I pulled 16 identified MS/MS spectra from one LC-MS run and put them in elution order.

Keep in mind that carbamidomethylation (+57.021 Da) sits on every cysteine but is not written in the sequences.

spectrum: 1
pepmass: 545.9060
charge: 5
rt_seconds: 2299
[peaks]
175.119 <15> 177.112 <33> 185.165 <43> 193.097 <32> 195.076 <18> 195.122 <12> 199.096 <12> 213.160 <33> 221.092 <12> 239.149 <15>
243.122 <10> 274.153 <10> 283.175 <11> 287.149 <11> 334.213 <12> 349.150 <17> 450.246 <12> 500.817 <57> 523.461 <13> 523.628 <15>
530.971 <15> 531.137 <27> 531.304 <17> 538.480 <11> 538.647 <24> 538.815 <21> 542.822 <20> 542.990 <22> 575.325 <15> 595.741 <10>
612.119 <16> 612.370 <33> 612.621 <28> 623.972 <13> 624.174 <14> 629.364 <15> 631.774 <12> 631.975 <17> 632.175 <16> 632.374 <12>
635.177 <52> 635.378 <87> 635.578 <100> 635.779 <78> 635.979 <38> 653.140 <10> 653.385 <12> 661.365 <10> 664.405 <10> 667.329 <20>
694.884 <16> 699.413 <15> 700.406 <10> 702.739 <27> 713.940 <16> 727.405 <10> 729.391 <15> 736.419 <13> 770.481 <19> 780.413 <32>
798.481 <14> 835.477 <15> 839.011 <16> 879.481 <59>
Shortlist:
1. GYQVATGGTDVHLVLVDVRKAGLTGAK 0.90
Molecular formula: C120H201N35O37 | Error: +0.5 ppm | Bond coverage: 10 of 26 | Protein match: Serine hydroxymethyltransferase (Shmt, Q9W457) | Neutral mass: 2724.494 Da
Matched peaks: y10 2+ 500.817, y10 3+ 334.213, y13 2+ 664.405, y14 2+ 713.940, y15 2+ 770.481, y16 2+ 839.011, y21 3+ 702.739, y22 3+ 736.419, b2 221.092, b3 349.150, b21 3+ 727.405, a2 193.097

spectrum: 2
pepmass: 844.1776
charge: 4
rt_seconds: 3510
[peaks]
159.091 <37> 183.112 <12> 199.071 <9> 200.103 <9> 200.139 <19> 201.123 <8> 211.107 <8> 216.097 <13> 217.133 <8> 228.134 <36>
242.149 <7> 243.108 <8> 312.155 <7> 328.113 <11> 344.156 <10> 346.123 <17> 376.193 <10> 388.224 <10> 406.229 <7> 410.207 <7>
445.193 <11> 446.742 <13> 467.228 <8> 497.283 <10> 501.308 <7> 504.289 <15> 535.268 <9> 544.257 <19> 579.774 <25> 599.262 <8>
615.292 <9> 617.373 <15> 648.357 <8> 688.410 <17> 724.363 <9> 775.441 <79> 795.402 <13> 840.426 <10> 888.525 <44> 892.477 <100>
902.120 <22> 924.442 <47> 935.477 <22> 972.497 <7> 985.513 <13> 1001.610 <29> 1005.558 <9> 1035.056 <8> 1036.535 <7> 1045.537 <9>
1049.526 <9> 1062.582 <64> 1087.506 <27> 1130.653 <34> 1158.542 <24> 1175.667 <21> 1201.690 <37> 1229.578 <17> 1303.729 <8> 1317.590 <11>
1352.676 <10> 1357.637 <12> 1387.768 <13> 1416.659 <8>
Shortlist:
1. INTNQVGYYRVNYGSEQWAELISALKNSR 0.90
Molecular formula: C149H229N43O47 | Error: -1.1 ppm | Bond coverage: 12 of 28 | Neutral mass: 3372.681 Da
Matched peaks: y3 376.193, y4 504.289, y5 617.373, y6 688.410, y7 775.441, y7 2+ 388.224, y8 888.525, y9 1001.610, y9 2+ 501.308, y10 1130.653, y11 1201.690, y12 1387.768, y23 2+ 1352.676, y23 3+ 902.120, y27 3+ 1049.526, b2 228.134, b2-NH3 211.107, b3-NH3 312.155, a2 200.139, internal TNQ 344.156, W immonium 159.091
Probably co-isolated: VVDHTTAAEYAAQLGIPFLETSAK/3 at m/z 844.77, with y4 406.229, y5 535.268, y6 648.357, b7 724.363, b8 795.402, y8 892.477, b9 924.442, y9 1005.558, y10 1062.582, b10 1087.506, b11 1158.542, y11 1175.667, b12 1229.578, y12 1303.729, b13 1357.637

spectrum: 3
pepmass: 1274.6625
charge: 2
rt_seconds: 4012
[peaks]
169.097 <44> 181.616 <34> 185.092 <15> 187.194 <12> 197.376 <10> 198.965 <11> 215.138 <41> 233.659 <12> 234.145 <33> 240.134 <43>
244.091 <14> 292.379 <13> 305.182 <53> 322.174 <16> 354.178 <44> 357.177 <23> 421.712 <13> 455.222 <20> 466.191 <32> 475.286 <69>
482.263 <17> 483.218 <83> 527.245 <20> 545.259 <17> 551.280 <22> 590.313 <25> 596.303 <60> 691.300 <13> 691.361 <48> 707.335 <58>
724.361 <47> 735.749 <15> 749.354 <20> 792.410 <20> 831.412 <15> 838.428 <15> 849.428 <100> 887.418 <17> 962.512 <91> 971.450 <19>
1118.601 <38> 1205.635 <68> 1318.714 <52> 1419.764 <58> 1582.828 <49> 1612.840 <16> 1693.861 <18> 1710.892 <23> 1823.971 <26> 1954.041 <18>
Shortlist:
1. EIPAANELQYTLSGVIGTTDGIASK 0.99
Molecular formula: C111H182N28O40 | Error: +1.4 ppm | Bond coverage: 17 of 24 | Protein match: AP complex subunit beta (AP-1-2beta, Q24253) | Neutral mass: 2547.310 Da
Matched peaks: y2 234.145, y3 305.182, y5 475.286, y6 590.313, y7 691.361, y8 792.410, y9 849.428, y10 962.512, y12 1118.601, y13 1205.635, y14 1318.714, y15 1419.764, y16 1582.828, y17 1710.892, y18 1823.971, b5 482.263, b6 596.303, b8 838.428, y9-H2O 831.412, y17-NH3 1693.861, b3-H2O 322.174, b7-H2O 707.335, a2 215.138, internal PA 169.097, internal PAA 240.134, internal NE 244.091, internal PAAN 354.178, internal NEL 357.177, internal PAANE 483.218

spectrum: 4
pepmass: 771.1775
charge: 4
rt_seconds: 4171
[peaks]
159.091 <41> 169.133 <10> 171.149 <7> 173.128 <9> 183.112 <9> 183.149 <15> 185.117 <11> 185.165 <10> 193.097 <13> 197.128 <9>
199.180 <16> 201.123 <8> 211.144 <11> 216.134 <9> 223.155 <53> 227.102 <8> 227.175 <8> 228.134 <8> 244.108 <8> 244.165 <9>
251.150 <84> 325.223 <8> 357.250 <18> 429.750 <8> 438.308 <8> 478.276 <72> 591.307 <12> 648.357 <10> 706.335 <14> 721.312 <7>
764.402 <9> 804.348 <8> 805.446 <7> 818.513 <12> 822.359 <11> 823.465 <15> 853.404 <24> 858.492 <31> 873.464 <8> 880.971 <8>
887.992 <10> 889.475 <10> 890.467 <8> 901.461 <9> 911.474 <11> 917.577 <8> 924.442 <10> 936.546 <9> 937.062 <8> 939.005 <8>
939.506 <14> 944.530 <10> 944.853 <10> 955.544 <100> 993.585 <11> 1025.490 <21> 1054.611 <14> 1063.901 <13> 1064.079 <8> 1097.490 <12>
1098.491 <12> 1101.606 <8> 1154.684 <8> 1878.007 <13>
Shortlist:
1. HLPEDETFQLVSKIYKVVPPILTETGK 0.90
Molecular formula: C143H229N33O42 | Error: +0.4 ppm | Bond coverage: 8 of 26 | Neutral mass: 3080.681 Da
Matched peaks: y6 648.357, y8 858.492, y8 2+ 429.750, y9 955.544, y9 2+ 478.276, y10 1054.611, y25 3+ 944.530, b2 251.150, b6 721.312, b7 822.359, b9 1097.490, b18 2+ 1064.079, b7-H2O 804.348, a2 223.155, internal VP-CO 169.133, internal LP-CO 183.149, internal VP 197.128, internal IL-CO 199.180, internal LP 211.144, internal SK 216.134, internal PE 227.102, internal IL 227.175, b9 isotope 1098.491
Probably co-isolated: GPLINASAVLGYQGWLAGYQTAFDTQQSK/4 at m/z 771.89, with y5 591.307, y6 706.335, b9 823.465, y7 853.404, y8 924.442, b10 936.546, y9 1025.490

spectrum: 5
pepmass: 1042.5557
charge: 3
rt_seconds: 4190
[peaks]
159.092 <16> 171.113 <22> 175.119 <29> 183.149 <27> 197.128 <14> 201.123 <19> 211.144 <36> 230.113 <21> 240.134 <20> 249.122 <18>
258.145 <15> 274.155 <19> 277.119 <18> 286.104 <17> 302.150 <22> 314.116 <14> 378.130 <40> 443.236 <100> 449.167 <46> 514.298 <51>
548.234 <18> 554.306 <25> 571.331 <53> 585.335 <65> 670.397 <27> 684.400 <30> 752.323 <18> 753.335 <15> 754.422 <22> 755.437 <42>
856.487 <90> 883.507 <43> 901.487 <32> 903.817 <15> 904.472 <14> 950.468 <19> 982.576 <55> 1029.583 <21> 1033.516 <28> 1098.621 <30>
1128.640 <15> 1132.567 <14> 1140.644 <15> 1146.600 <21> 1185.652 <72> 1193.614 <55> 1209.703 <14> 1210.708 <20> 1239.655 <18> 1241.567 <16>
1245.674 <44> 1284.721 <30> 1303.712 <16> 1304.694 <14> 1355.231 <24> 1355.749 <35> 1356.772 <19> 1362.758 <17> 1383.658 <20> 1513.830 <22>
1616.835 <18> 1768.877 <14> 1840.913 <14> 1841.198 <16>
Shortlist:
1. ESSLPIIPKYFSSQWSFVKFSIPQGPR 0.90
Molecular formula: C149H221N35O39 | Error: +2.1 ppm | Bond coverage: 9 of 26 | Protein match: LD32381p (Dmel\CG11975, Q9VHJ2) | Neutral mass: 3124.645 Da
Matched peaks: y1 175.119, y5 554.306, y7 754.422, y8 901.487, y9 1029.583, y12 1362.758, y20 2+ 1193.614, y23 2+ 1355.231, b10 1128.640, b3-H2O 286.104, W immonium 159.092

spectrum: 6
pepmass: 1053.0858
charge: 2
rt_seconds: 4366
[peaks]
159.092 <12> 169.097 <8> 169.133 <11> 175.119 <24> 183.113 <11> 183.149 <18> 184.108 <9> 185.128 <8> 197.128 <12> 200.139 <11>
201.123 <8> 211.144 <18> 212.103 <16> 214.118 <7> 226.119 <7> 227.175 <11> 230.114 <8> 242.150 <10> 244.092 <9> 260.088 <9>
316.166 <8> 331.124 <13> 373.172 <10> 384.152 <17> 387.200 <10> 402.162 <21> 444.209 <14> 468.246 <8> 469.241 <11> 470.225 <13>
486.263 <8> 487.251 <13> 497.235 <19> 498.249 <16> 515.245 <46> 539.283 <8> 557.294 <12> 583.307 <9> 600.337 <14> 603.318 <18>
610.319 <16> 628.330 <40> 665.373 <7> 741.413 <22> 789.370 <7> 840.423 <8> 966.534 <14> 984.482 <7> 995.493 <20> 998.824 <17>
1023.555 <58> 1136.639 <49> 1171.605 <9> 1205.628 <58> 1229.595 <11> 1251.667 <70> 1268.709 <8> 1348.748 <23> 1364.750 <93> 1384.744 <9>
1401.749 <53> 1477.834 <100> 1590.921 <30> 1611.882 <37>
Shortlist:
1. AASGDLIIIDLGSTLTNFKR 0.99
Molecular formula: C93H157N25O30 | Error: +2.0 ppm | Bond coverage: 11 of 19 | Neutral mass: 2104.157 Da
Matched peaks: y1 175.119, y5 665.373, y8 966.534, y9 1023.555, y10 1136.639, y11 1251.667, y12 1364.750, y13 1477.834, y14 1590.921, b3 230.114, b5 402.162, b6 515.245, b7 628.330, b8 741.413, b3-H2O 212.103, b5-H2O 384.152, b6-H2O 497.235, b7-H2O 610.319, a6 487.251, a7 600.337, internal LI 227.175, internal SGD 260.088, internal ASGD 331.124, internal SGDL 373.172

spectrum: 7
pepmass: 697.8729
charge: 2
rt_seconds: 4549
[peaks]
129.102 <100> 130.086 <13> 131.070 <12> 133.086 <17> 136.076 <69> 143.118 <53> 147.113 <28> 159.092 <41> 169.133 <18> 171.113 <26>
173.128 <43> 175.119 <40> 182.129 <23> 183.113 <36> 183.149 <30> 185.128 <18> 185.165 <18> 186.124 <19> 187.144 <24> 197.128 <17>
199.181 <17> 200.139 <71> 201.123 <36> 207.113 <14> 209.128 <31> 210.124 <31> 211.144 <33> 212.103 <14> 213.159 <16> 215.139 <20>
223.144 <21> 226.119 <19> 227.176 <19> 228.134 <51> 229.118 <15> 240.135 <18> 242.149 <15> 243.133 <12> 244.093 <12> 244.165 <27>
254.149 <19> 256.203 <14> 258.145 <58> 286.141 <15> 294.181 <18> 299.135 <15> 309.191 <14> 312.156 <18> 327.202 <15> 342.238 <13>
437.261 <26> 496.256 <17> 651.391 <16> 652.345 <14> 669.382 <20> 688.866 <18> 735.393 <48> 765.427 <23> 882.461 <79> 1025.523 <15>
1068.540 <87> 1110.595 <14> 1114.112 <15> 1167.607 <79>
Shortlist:
1. QVVWFWQFVR 0.99
Molecular formula: C71H95N17O13 | Error: +1.2 ppm | Bond coverage: 5 of 9 | Protein match: E3 ubiquitin-protein ligase Su(dx) (Su(dx), Q9Y0H4) | Neutral mass: 1393.731 Da
Matched peaks: y1 175.119, y5 735.393, y6 882.461, y7 1068.540, y8 1167.607, b2 228.134, b3 327.202, b2-H2O 210.124, b3-H2O 309.191, b4-NH3 496.256, a2 200.139, precursor-H2O 2+ 688.866, W immonium 159.092

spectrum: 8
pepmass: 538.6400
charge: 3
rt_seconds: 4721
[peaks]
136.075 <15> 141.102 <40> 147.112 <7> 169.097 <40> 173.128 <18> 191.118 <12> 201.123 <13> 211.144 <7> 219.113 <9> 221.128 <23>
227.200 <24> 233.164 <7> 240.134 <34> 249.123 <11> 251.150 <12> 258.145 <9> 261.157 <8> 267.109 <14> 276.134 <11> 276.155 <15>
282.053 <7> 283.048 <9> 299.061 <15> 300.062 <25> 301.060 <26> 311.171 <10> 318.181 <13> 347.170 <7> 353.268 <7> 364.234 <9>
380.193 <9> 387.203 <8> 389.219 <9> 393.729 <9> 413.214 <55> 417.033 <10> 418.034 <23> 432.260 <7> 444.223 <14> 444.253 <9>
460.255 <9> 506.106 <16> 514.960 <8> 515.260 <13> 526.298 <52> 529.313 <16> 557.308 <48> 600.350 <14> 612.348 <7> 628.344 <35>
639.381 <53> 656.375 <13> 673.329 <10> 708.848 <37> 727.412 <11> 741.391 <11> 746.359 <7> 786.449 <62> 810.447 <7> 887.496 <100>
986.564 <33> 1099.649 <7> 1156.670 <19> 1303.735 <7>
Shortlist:
1. APAAFGLVTFLLHEK 0.99
Molecular formula: C78H120N18O19 | Error: +0.3 ppm | Bond coverage: 14 of 14 | Protein match: RE66826p (Zip102B, Q5BII0) | Neutral mass: 1612.898 Da
Matched peaks: y1 147.112, y2 276.155, y3 413.214, y4 526.298, y5 639.381, y6 786.449, y6 2+ 393.729, y7 887.496, y7 2+ 444.253, y8 986.564, y9 1099.649, y10 1156.670, y11 1303.735, y14 3+ 514.960, b2 169.097, b3 240.134, b4 311.171, b6 515.260, b7 628.344, b8 727.412, y2-H2O 258.145, b9-H2O 810.447, a2 141.102, a7 600.350, internal VT-CO 173.128, internal AF-CO 191.118, internal VT 201.123, internal AF 219.113, internal TF-CO 221.128, internal FL-CO 233.164, internal TF 249.123, internal LH 251.150, internal FL 261.157, internal HE 267.109, internal AFG 276.134, internal FGL 318.181, internal AAFG 347.170, internal LLH 364.234, internal LHE 380.193, internal PAAF 387.203, internal AFGL 389.219, internal PAAFG 444.223, internal PAAFGL 557.308

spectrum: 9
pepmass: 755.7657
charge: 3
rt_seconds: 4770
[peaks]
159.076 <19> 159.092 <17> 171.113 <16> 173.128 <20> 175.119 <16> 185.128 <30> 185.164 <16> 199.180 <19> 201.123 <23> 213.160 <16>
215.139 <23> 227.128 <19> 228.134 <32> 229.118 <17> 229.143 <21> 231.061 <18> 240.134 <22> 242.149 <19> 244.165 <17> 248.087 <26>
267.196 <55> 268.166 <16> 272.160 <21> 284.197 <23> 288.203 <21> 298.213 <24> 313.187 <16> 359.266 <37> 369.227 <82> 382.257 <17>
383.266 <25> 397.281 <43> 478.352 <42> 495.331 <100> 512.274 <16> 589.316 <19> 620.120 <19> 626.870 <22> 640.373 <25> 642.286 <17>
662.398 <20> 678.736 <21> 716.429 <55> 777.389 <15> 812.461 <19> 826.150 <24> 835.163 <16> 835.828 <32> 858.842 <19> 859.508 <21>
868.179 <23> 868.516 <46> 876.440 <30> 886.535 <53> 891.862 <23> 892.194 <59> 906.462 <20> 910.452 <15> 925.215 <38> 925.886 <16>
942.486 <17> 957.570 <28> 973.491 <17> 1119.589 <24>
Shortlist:
1. SALPQDNALLATLAGLGTGAAIVK 0.90
Molecular formula: C100H173N27O32 | Error: +0.6 ppm | Bond coverage: 6 of 23 | Protein match: GEO09659p1 (Dmel\CG13220, Q6NP72) | Neutral mass: 2264.275 Da
Matched peaks: y3 359.266, y8 716.429, y10 886.535, y11 957.570, b2 159.076, b3 272.160, y10-H2O 868.516, a3 244.165

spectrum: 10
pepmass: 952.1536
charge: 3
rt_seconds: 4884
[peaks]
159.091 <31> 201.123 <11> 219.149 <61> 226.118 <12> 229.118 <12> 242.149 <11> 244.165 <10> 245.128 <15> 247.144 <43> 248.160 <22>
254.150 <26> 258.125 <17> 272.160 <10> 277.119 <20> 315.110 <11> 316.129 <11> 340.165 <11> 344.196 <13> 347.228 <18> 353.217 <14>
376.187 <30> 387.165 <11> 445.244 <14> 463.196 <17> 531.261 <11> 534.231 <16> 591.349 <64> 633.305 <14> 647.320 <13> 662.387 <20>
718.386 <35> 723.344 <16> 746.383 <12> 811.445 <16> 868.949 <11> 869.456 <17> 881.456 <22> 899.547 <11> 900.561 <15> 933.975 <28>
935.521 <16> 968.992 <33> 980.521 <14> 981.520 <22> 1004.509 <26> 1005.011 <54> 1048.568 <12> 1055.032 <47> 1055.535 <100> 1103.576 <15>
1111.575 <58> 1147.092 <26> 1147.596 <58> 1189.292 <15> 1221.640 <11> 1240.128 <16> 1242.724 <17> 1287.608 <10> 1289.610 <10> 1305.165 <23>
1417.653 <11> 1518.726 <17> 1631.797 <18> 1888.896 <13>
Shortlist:
1. VFEWALTAAEDCVTRAVTTAAPFVTK 0.99
Molecular formula: C129H200N32O39S | Error: +0.6 ppm | Bond coverage: 14 of 25 | Protein match: Lipid storage droplets surface-binding protein 2 (Lsd-2, Q9VXY7) | Neutral mass: 2853.439 Da
Matched peaks: y2 248.160, y3 347.228, y5 591.349, y6 662.387, y9 935.521, y15 2+ 811.445, y16 2+ 868.949, y18 2+ 968.992, y19 2+ 1004.509, y20 2+ 1055.032, y21 2+ 1111.575, y22 2+ 1147.092, y23 2+ 1240.128, b2 247.144, b3 376.187, b5 633.305, b6 746.383, a2 219.149, a6 718.386, internal AVT-H2O 254.150, internal AVT 272.160, internal PFV 344.196, internal EWA 387.165, internal PFVT 445.244, internal FEW 463.196, internal FEWA 534.231, W immonium 159.091, y16 2+ isotope 869.456, y19 2+ isotope 1005.011, y20 2+ isotope 1055.535, y22 2+ isotope 1147.596

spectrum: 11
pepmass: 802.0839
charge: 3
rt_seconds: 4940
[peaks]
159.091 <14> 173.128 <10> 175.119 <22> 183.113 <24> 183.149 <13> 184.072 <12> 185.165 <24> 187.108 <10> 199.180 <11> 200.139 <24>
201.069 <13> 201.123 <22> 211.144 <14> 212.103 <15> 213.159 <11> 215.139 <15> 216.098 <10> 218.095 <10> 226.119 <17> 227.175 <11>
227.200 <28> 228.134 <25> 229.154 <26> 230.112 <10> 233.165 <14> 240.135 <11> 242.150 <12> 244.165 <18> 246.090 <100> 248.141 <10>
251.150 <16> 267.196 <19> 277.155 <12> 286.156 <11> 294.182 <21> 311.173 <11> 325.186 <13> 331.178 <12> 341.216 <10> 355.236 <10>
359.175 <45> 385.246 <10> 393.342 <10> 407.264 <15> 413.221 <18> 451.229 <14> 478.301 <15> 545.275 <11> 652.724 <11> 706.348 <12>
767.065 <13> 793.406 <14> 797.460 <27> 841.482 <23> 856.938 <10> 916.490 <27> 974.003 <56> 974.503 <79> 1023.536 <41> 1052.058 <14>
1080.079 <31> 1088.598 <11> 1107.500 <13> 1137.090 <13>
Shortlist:
1. MNLVDFERPNFSLYVTALFK 0.90
Molecular formula: C113H170N26O30S | Error: +0.1 ppm | Bond coverage: 9 of 19 | Protein match: Heparanase (Dmel\CG14309, Q9VE79) | Neutral mass: 2403.230 Da
Matched peaks: y2 294.182, y3 407.264, y4 478.301, y7 841.482, y15 2+ 916.490, y16 2+ 974.003, y17 2+ 1023.536, y18 2+ 1080.079, y19 2+ 1137.090, b2 246.090, b3 359.175, y2-NH3 277.155, a2 218.095, a3 331.178, internal VTAL 385.246, y16 2+ isotope 974.503

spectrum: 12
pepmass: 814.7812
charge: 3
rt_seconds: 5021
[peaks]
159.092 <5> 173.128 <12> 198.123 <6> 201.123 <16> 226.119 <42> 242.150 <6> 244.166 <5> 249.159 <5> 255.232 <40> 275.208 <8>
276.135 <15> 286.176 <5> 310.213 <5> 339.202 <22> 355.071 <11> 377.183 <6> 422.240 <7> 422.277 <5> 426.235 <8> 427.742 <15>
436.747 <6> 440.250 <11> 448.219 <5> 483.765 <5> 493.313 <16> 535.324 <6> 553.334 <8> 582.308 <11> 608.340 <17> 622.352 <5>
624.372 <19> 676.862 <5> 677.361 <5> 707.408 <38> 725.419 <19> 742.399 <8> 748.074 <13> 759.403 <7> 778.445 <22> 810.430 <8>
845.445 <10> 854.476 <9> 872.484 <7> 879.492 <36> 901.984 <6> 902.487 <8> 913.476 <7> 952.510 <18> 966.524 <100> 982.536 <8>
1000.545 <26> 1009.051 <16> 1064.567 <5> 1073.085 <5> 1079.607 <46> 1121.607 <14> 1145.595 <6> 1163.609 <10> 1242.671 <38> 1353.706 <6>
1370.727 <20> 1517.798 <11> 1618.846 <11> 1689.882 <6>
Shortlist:
1. ISPQLTLATFQYLSTAVDAFKK 0.99
Molecular formula: C114H180N26O33 | Error: +0.5 ppm | Bond coverage: 19 of 21 | Protein match: Unextended protein (uex, A0A0B7P9G0) | Neutral mass: 2441.322 Da
Matched peaks: y2 275.208, y3 422.277, y4 493.313, y5 608.340, y6 707.408, y7 778.445, y8 879.492, y8 2+ 440.250, y9 966.524, y9 2+ 483.765, y10 1079.607, y11 1242.671, y12 1370.727, y13 1517.798, y13 2+ 759.403, y14 1618.846, y15 1689.882, y15 2+ 845.445, y16 2+ 901.984, y17 2+ 952.510, y18 2+ 1009.051, y19 2+ 1073.085, y20 2+ 1121.607, y20 3+ 748.074, b2 201.123, b4 426.235, y12-NH3 1353.706, y12-H2O 2+ 676.862, y12-NH3 2+ 677.361, y18-NH3 2+ 1000.545, y19-NH3 2+ 1064.567, b6-H2O 622.352, a2 173.128, internal PQ-CO 198.123, internal PQ 226.119, internal QL 242.150, internal FQ 276.135, internal TLA 286.176, internal PQL 339.202, internal TFQ 377.183, internal ATFQ 448.219, internal PQLTL 553.334, internal PQLTLA 624.372, y16 2+ isotope 902.487

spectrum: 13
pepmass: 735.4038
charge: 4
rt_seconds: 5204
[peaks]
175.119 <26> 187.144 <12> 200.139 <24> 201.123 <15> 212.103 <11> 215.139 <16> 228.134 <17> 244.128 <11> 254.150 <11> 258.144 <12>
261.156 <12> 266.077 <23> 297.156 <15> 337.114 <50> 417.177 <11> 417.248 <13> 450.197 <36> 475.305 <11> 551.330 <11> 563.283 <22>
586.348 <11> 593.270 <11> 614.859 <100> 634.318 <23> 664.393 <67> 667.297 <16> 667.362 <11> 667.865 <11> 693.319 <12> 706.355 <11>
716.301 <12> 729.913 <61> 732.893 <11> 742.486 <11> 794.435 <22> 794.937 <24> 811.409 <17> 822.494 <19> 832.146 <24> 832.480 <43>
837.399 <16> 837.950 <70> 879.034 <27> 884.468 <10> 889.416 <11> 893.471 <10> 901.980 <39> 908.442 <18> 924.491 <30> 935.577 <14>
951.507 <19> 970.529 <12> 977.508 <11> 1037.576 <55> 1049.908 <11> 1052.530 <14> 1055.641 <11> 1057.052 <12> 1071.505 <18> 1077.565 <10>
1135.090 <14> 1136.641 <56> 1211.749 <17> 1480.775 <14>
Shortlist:
1. [-17.0265]-QADFPLRILVQSEMVGAIIGRQGSTIR 0.90
Molecular formula: C129H216N38O38S | Error: +0.1 ppm | Bond coverage: 12 of 26 | Protein match: IGF-II mRNA-binding protein, isoform L (Imp, M9NF14) | Neutral mass: 2937.586 Da
Matched peaks: y1 175.119, y11 2+ 586.348, y12 2+ 614.859, y13 2+ 664.393, y14 2+ 729.913, y15 2+ 794.435, y16 2+ 837.950, y17 2+ 901.980, y18 2+ 951.507, y23 3+ 832.146, b7 811.409, b8 924.491, b9 1037.576, b10 1136.641, b13 1480.775, y17-NH3 2+ 893.471, b12-H2O 2+ 667.362, internal TI-CO 187.144, internal VQ-CO 200.139, internal TI 215.139, internal VQ 228.134, internal EMVG 417.177, b12-H2O 2+ isotope 667.865, y15 2+ isotope 794.937, y23 3+ isotope 832.480

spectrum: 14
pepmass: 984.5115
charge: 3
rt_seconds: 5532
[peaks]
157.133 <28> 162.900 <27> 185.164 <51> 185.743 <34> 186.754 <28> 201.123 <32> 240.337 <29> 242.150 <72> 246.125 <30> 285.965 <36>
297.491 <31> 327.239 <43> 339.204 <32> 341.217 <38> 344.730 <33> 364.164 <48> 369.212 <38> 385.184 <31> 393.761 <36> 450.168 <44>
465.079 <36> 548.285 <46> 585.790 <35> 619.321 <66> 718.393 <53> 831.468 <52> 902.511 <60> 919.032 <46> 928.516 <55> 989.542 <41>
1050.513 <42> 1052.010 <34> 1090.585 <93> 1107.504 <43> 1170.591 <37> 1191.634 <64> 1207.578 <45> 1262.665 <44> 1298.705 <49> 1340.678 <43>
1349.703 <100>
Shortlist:
1. NANSPTSVTQLGVAYVSATTSALVAAIGCK 0.90
Molecular formula: C126H211N35O44S | Error: +1.9 ppm | Bond coverage: 12 of 29 | Protein match: Sideroflexin-2 (Sfxn2, Q9VVW3) | Neutral mass: 2950.513 Da
Matched peaks: y3 364.164, y5 548.285, y6 619.321, y7 718.393, y8 831.468, y9 902.511, y10 989.542, y11 1090.585, y12 1191.634, y13 1262.665, y14 1349.703, b14 1340.678, internal VT 201.123, internal QL 242.150, internal LGVA 341.217

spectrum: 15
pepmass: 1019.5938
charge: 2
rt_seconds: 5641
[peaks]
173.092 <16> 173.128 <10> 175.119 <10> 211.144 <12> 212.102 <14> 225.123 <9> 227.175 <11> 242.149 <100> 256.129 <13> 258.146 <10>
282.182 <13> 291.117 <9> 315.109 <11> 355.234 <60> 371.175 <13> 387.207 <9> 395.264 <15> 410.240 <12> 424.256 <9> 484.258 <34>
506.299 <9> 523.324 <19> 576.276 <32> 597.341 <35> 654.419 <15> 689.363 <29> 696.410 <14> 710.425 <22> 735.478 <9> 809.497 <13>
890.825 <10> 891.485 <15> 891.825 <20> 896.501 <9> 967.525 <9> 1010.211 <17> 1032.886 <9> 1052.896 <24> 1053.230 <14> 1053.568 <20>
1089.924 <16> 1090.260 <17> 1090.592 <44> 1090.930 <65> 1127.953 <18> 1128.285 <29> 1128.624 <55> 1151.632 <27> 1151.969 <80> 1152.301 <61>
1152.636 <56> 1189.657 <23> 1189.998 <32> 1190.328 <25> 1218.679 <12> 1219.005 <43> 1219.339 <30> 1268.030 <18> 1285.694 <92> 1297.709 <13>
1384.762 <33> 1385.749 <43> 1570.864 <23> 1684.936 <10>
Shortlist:
1. LQLLSVVPICLIIWDQK 0.90
Molecular formula: C96H160N22O24S | Error: +1.7 ppm | Bond coverage: 7 of 16 | Neutral mass: 2037.173 Da
Matched peaks: y4 576.276, y5 689.363, y10 1285.694, y11 1384.762, y13 1570.864, b2 242.149, b3 355.234, b6 654.419, y2-NH3 258.146, b2-NH3 225.123, b7-H2O 735.478, internal PIC 371.175, internal ICL 387.207, internal PICL 484.258, internal PICLI 597.341, internal PICLII 710.425

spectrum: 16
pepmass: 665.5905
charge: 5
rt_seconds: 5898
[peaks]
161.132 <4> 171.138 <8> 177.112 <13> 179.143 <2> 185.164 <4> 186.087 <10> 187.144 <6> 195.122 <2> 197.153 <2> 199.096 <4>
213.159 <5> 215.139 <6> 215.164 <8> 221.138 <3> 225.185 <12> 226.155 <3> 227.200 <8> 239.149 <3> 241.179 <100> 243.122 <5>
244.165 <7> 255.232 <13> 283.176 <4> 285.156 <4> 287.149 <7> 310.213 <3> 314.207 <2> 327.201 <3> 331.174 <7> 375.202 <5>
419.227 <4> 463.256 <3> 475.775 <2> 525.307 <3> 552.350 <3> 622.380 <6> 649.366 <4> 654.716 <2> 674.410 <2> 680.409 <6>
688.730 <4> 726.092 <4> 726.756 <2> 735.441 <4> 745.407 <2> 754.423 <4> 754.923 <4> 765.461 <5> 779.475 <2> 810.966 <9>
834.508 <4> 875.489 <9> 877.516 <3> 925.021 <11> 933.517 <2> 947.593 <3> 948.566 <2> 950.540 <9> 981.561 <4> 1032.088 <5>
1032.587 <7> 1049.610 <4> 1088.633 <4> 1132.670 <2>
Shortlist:
1. ANVPKAVVGNVVLTLVEICASLKAHALAQLPK 0.99
Molecular formula: C150H259N41O41S | Error: -0.1 ppm | Bond coverage: 17 of 31 | Protein match: HEAT repeat-containing protein 1 homolog (Heatr1, Q9VM75) | Neutral mass: 3322.916 Da
Matched peaks: y2 244.165, y8 877.516, y9 948.566, y13 2+ 674.410, y14 2+ 754.423, y15 2+ 810.966, y16 2+ 875.489, y17 2+ 925.021, y18 2+ 981.561, y18 3+ 654.716, y19 2+ 1032.088, y20 2+ 1088.633, y20 3+ 726.092, b2 186.087, b3 285.156, b7 680.409, b8 779.475, b10 950.540, b10 2+ 475.775, b11 1049.610, b11 2+ 525.307, y2-H2O 226.155, b10-NH3 933.517, b11-NH3 1032.587, b13-H2O 2+ 622.380, internal VLT 314.207, internal AVVG 327.201, internal PKAVVG 552.350, y14 2+ isotope 754.923

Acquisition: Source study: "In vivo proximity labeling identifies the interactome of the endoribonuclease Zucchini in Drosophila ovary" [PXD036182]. Species sampled: Drosophila melanogaster. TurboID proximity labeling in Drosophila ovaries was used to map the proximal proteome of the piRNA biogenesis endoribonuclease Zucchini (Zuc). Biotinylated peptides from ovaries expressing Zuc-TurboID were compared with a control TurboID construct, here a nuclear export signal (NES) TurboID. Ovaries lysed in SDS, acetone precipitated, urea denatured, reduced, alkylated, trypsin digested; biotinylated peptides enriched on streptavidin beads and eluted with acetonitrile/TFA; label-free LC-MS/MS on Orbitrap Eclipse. Sample conditions: material: ovary; genotype: transgenic Zucchini-TurboID; treatment: bait: Zucchini-TurboID; extract: streptavidin-enriched biotinylated peptides. The protease used was trypsin. The instrument was Orbitrap Eclipse, and the fragmentation method was HCD.